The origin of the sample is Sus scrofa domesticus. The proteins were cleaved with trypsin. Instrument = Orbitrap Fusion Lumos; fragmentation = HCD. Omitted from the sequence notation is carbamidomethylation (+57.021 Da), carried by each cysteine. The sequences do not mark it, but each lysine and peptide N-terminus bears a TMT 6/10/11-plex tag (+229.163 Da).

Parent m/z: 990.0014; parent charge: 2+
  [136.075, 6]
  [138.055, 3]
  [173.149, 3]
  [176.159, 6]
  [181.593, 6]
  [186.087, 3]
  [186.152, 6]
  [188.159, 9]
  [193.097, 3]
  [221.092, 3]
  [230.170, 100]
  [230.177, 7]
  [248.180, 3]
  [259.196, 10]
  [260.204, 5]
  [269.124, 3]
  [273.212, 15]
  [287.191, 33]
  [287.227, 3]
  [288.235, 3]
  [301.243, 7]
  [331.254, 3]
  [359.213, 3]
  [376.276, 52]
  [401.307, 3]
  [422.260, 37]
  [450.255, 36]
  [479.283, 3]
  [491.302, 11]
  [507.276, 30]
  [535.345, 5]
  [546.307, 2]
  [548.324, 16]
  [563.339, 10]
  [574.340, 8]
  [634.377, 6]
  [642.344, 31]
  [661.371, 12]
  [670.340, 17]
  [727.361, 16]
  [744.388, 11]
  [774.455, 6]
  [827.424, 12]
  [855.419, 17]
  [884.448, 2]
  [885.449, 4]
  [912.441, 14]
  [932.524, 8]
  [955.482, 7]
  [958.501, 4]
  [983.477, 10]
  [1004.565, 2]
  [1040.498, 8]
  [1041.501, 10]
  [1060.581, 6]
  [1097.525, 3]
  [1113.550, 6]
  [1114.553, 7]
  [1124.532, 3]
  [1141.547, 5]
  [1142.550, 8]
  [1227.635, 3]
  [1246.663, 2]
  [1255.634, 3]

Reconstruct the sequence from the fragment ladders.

The precursor ion (m/z 990.0014, charge 2+) has a neutral mass of 1977.988 Da.

b ions read from the N-terminal end; the starting point is a proton (1.007):
b1 287.191: +286.184 = G with the terminal +229.16
b2 450.255: +163.064 = Y
b3 507.276: +57.021 = G
b4 670.340: +163.064 = Y
b5 727.361: +57.021 = G
b6 855.419: +128.058 = Q
b7 912.441: +57.022 = G
b8 983.477: +71.036 = A
b9 1040.498: +57.021 = G
b10 1141.547: +101.049 = T
End of the b ladder to MH+ - H2O: 819.44 = a stretch of undetermined residues

From these steps alone: GYGYGQGAGT<gap 819.44>.

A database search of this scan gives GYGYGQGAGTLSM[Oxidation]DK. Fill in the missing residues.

LSM[Oxidation]DK[TMT6plex] accounts for the 819.44 gap (calc. 819.436).
Total: 1977.987 Da calculated, 1977.988 Da from the precursor.

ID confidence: confident
Fragment ions: 136.08 (imm(Y)), 186.09 (GQ internal), 193.10 (YG-CO internal), 221.09 (YG internal), 230.17 (cleaved tag), 259.20 (a1), 287.19 (b1), 376.28 (y1), 422.26 (a2), 450.26 (b2), 479.28 (a3), 491.30 (y2), 507.28 (b3), 574.34 (y3-CH4SO), 642.34 (a4), 661.37 (y4-CH4SO), 670.34 (b4), 727.36 (b5), 774.46 (y5-CH4SO), 827.42 (a6), 855.42 (b6), 884.45 (a7), 912.44 (b7), 932.52 (y7-CH4SO), 955.48 (a8), 983.48 (b8), 1040.50 (b9), 1041.50 (b9 isotope), 1060.58 (y9-CH4SO), 1113.55 (a10), 1114.55 (a10 isotope), 1141.55 (b10)